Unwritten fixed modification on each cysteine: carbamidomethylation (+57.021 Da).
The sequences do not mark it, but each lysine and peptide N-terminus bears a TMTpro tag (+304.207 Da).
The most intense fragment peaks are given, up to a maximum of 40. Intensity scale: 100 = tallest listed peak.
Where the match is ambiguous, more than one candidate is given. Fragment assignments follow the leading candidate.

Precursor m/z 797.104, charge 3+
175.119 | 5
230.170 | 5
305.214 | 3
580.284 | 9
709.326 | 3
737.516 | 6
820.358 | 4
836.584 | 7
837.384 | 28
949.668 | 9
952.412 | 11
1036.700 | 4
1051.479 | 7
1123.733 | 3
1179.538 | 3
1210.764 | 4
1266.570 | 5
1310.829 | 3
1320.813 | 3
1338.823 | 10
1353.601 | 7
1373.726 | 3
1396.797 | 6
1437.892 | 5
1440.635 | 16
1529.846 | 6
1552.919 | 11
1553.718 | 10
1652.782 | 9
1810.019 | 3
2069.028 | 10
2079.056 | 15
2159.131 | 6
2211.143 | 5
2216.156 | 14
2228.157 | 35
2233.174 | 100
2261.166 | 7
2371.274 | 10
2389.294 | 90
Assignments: [(2389.294, "parent"), (837.384, "y7"), (1440.635, "y13"), (1552.919, "b9"), (952.412, "y8"), (1338.823, "b7"), (1553.718, "y14"), (949.668, "b3"), (1652.782, "y15"), (580.284, "y5"), (836.584, "b2"), (1051.479, "y9"), (1353.601, "y12"), (737.516, "b1"), (1437.892, "b8"), (1266.570, "y11"), (175.119, "y1"), (820.358, "y7-NH3"), (1036.700, "b4"), (1210.764, "b6"), (1123.733, "b5"), (1310.829, "a7"), (709.326, "y6"), (1179.538, "y10"), (305.214, "intact tag"), (1320.813, "b7-H2O"), (1810.019, "b11")]
Assignment: KVISSSQVDQESGFNR (firm)
Elemental formula: C90[13C]14H171N25[15N]4O34
Monoisotopic mass: 2388.2894 Da
Backbone bonds with an ion: 12 of 15
Protein match: E3 ubiquitin-protein ligase Praja-2 (Pja2, Q63364)
Protein positions: 317-332
Observed mass: 2388.290 Da
Residues the ladder does not order: S12-N15

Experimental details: Material from Rattus norvegicus was analysed. Proteolysis was carried out with trypsin. The instrument used was Q Exactive HF.